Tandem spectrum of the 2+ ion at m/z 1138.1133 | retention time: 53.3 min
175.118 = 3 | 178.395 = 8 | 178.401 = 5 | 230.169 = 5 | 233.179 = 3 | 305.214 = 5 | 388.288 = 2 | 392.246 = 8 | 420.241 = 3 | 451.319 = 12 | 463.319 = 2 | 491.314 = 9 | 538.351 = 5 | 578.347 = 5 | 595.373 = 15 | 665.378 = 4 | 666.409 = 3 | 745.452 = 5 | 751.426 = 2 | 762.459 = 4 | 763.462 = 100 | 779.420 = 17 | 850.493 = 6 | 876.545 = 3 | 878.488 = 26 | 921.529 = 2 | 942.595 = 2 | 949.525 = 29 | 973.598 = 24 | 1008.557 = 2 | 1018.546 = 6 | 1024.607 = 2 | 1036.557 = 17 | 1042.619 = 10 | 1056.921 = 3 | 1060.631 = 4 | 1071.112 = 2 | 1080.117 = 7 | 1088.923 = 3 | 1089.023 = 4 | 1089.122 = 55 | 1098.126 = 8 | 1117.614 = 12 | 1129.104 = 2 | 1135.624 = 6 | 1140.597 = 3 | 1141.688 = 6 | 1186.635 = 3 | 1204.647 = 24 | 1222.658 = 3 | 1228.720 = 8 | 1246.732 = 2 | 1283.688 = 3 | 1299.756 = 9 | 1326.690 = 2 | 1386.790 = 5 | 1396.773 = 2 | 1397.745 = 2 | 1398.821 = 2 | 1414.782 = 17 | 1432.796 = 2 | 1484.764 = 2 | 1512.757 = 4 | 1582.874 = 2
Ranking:
  [+304.2071]-SVSSNVASVS[+79.9663]PIPAGSK[+304.2071]: confident, 99%
PTMs: a TMTpro tag on the N-terminus, phosphorylation on S10 and a TMTpro tag on K17 | Calculated mass: 2274.2118 Da | Intensity explained: 84% | Backbone bonds with an ion: 16 of 16 | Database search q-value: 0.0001 | Neutral mass: 2274.212 Da | Residues the ladder does not order: none
Ions assigned:
* 451.32 = y(1)+
* 538.35 = y(2)+
* 595.37 = y(3)+
* 666.41 = y(4)+
* 763.46 = y(5)+
* 876.55 = y(6)+
* 973.60 = y(7)+
* 1140.60 = y(8)+
* 1326.69 = y(10)+
* 1397.75 = y(11)+
* 392.25 = b(1)+
* 491.31 = b(2)+
* 578.35 = b(3)+
* 665.38 = b(4)+
* 779.42 = b(5)+
* 878.49 = b(6)+
* 949.53 = b(7)+
* 1036.56 = b(8)+
* 1135.62 = b(9)+
* 1512.76 = b(12)+
* 745.45 = y(5)-H2O+
* 1042.62 = y(8)-H3PO4+
* 1141.69 = y(9)-H3PO4+
* 1228.72 = y(10)-H3PO4+
* 1299.76 = y(11)-H3PO4+
* 1398.82 = y(12)-H3PO4+
* 1018.55 = b(8)-H2O+
* 1117.61 = b(9)-H2O+
* 1204.65 = b(10)-H3PO4+
* 1414.78 = b(12)-H3PO4+
* 1582.87 = b(14)-H3PO4+
* 463.32 = a(2)+
* 751.43 = a(5)+
* 850.49 = a(6)+
* 921.53 = a(7)+
* 1008.56 = a(8)+
* 1484.76 = a(12)+
* 1089.12 = p-H3PO4++
* 1129.10 = p-H2O++
* 305.21 = whole tag

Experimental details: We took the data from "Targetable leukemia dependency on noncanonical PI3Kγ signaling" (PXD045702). The sample was prepared from Homo sapiens. Digest: trypsin. Spectra were recorded on Orbitrap Fusion Lumos using HCD fragmentation.